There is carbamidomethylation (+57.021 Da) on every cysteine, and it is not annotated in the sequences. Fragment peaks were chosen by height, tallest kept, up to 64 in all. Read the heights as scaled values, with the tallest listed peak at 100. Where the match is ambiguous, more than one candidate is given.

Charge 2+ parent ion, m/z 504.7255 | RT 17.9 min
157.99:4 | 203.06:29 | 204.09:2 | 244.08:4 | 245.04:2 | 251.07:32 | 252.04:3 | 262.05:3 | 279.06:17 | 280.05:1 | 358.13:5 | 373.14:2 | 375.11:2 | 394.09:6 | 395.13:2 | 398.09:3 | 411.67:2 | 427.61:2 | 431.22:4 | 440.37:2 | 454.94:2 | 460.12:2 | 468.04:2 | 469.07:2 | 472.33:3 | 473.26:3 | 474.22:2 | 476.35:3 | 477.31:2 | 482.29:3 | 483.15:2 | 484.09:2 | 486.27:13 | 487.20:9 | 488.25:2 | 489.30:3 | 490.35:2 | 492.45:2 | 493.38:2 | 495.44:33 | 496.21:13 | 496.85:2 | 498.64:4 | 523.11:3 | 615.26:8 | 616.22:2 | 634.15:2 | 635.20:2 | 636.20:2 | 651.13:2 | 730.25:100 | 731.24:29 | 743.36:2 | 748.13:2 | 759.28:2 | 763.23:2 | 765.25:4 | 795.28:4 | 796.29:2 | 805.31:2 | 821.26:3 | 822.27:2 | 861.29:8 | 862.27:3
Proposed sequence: FMDEQNPK, probability 0.99
Mods: none
Formula: C43H65N11O15S
Precursor mass error: -1.8 ppm
Matched intensity: 65%
Bond coverage: 7 of 7
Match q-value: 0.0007
Measured neutral mass: 1007.436 Da
Peptide ends: one end was not made by the enzyme
Residues whose order the peaks leave open: none
Labelled peaks: y2 = 244.08, y3 = 358.13, y4 = 486.27, y5 = 615.26, y6 = 730.25, y7 = 861.29, y7^2 = 431.22, b2 = 279.06, b3 = 394.09, b4 = 523.11, b5 = 651.13, b6 = 765.25, b7 = 862.27, b6-17 = 748.13, a2 = 251.07, precursor-18^2 = 495.44, y5 iso1 = 616.22, y6 iso1 = 731.24

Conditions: Conditions of this sample: run type: standard; material: synthetic tryptic peptide pool. Measured on Orbitrap Fusion ETD (CID). MS2 resolution: low (0.5 m/z tolerance). The sample consists of synthetic peptides.